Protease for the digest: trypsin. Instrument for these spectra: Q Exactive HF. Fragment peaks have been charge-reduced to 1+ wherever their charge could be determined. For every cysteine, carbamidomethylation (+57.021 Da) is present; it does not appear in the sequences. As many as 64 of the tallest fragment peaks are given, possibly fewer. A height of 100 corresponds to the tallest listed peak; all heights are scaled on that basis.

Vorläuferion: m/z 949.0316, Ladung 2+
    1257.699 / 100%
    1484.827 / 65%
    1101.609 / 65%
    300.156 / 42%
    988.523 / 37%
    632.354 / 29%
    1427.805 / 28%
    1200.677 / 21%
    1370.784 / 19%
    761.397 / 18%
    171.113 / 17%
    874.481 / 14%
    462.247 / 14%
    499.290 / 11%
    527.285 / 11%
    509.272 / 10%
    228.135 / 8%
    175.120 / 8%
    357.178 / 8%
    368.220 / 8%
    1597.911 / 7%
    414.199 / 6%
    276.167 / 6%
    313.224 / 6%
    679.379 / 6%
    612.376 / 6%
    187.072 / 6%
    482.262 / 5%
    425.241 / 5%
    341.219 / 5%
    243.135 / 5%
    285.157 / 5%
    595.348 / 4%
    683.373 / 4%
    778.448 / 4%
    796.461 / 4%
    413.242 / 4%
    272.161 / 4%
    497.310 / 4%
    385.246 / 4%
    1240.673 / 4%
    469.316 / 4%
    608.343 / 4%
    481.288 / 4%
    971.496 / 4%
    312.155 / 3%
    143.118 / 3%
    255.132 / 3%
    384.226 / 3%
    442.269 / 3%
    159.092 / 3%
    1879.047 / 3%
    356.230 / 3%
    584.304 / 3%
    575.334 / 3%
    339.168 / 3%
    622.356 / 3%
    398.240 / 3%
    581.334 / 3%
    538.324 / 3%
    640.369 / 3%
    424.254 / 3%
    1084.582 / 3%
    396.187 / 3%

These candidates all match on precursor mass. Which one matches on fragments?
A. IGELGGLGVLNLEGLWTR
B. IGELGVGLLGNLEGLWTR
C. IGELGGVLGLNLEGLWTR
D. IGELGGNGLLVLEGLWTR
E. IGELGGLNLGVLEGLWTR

A, that is, IGELGGLGVLNLEGLWTR. Number of matched b and y ions: 21 for A, 14 for B, 18 for C, 15 for D and 17 for E.

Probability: 0.99
Fragment ions: a(2) at 143.118; imm(W) at 159.092; b(2) at 171.113; y(1) at 175.120; internal GE at 187.072; internal LN at 228.135; internal EL at 243.135; a(3) at 272.161; y(2) at 276.167; internal GGLG at 285.157; b(3) at 300.156; internal NLE-18 at 339.168; internal LNL at 341.219; internal NLE at 357.178; internal GVLN at 384.226; a(4) at 385.246; b(4) at 413.242; internal NLEG at 414.199; y(3) at 462.247; a(6) at 499.290; b(6)-18 at 509.272; b(6) at 527.285; y(4) at 575.334; a(7) at 612.376; b(7)-18 at 622.356; y(5) at 632.354; b(7) at 640.369; b(8)-18 at 679.379; y(6) at 761.397; b(9)-18 at 778.448; b(9) at 796.461; y(7) at 874.481; y(8)-17 at 971.496; y(8) at 988.523; y(9)-17 at 1084.582; y(9) at 1101.609; y(10) at 1200.677; y(11)-17 at 1240.673; y(11) at 1257.699; y(12) at 1370.784; y(13) at 1427.805; y(14) at 1484.827; y(15) at 1597.911